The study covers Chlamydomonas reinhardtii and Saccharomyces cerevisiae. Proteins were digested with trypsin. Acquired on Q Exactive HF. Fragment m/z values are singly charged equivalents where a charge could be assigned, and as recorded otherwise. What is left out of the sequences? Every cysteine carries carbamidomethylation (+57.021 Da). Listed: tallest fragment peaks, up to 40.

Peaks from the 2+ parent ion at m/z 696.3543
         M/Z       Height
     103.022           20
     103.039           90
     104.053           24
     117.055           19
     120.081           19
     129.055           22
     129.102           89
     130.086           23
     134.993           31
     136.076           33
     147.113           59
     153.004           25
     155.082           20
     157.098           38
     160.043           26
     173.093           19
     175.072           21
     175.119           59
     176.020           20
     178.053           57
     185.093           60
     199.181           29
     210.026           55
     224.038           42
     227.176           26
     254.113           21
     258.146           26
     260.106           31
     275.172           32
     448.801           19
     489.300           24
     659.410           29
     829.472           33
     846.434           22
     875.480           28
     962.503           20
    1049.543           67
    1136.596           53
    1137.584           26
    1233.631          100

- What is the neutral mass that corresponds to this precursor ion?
  1390.694 Da, the result of (m/z minus 1.00728) times 2.

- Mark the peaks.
  - y1, 147.113
- y2, 275.172
- y4, 489.300
- y6, 659.410
- y8, 875.480
- y9, 962.503
- y10, 1049.543
- y11, 1136.596
- y12, 1233.631
- y1-H2O, 129.102
- y1-NH3, 130.086
- y2-NH3, 258.146

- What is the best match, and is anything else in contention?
  GTPSSSSEGLTIQK
How sure: 99%
Not ruled out: none found